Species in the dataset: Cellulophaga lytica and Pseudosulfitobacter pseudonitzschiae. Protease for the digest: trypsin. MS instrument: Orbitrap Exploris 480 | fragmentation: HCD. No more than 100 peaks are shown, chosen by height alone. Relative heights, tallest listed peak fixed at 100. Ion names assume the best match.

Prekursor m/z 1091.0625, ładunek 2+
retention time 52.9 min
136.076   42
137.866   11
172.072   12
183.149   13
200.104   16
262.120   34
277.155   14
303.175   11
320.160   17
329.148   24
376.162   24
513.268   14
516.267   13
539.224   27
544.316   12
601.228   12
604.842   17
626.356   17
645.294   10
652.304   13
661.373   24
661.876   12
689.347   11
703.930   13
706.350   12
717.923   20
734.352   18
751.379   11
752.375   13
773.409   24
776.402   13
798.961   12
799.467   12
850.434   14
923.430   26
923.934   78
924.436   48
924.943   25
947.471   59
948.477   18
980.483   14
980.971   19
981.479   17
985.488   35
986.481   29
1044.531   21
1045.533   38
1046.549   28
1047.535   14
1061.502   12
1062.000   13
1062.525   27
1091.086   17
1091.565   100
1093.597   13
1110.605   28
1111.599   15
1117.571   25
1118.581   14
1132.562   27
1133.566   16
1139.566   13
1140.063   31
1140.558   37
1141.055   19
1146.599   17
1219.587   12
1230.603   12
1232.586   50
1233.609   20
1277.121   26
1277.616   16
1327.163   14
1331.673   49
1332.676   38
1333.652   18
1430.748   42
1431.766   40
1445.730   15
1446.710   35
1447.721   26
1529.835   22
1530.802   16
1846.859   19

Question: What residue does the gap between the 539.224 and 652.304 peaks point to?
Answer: The gap amounts to 113.080; the matching residue is leucine or isoleucine (L/I) at residue mass 113.084.

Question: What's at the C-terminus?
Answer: R, arginine.

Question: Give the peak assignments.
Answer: 303.175: y2, 544.316: y4, 776.402: y6, 947.471: y8, 1117.571: y10, 1232.586: y11, 1331.673: y12, 1430.748: y13, 1529.835: y14, 262.120: b2, 376.162: b3, 539.224: b4, 652.304: b5, 751.379: b6, 850.434: b7, 734.352: b6-NH3, 1047.535: b9-NH3, 136.076: imm Y, 948.477: y8 M+1, 1118.581: y10 M+1, 1332.676: y12 M+1

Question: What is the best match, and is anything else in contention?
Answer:
1. NFNYLVVVDAVGNTMLQQR, firm, 99%
Another precursor seems to contribute: AQEIAIENKLPIIYLVDSAGVYLPMQDEIFPDKEHFGR (4+), giving 200.104: b2, 513.268: b5, 516.267: y4, 773.409: y6, 985.488: y8